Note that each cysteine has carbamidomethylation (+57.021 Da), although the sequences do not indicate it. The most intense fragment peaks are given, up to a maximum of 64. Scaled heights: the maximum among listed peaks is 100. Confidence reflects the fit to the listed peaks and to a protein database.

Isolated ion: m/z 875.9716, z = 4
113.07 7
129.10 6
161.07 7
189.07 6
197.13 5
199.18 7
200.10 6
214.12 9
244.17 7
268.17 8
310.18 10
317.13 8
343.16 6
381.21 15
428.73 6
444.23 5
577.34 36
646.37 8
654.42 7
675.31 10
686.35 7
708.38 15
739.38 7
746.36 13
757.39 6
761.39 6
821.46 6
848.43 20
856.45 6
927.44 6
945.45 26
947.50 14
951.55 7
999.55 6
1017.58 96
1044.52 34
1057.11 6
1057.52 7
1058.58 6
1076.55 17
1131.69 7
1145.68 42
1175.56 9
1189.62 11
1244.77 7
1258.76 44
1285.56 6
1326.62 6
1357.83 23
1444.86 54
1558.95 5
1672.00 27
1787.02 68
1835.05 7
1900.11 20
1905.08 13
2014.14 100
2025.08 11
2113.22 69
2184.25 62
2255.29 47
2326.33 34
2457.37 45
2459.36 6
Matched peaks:
ion	m/z
y1-H2O	129.10
a2	161.07
b2	189.07
PV internal	197.13
AQ internal	200.10
VN internal	214.12
PVA internal	268.17
y2	310.18
b3	317.13
NID internal	343.16
y3	381.21
y5	577.34
b7	675.31
y6	708.38
b8	746.36
y7	821.46
b10-H2O	927.44
b10	945.45
y9	1017.58
b11	1044.52
y19++	1057.11
y10	1145.68
b12	1175.56
y11	1258.76
y12	1357.83
y13	1444.86
y15	1672.00
y16	1787.02
y17	1900.11
y18	2014.14
y19	2113.22
y20	2184.25
y21	2255.29
y22	2326.33
y23	2457.37
Possible sequences: {"GMQSSALAQAVMAAAVNIDNLSVIKPVIMPVAYK": "99%"}
PTMs: none | Formula: C155H262N40O45S3 | Error: -0.9 ppm | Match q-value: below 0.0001 | Observed mass: 3499.857 Da | Order taken from the database: G1-M2, S4-L7, Q9-A10, N20-L21, P26-V27, P30-V31, Y33-K34

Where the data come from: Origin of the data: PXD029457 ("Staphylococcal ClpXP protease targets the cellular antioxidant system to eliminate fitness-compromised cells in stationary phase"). Species sampled: Staphylococcus aureus. The proteins had been digested by trypsin. Spectrometer: Orbitrap Fusion Lumos.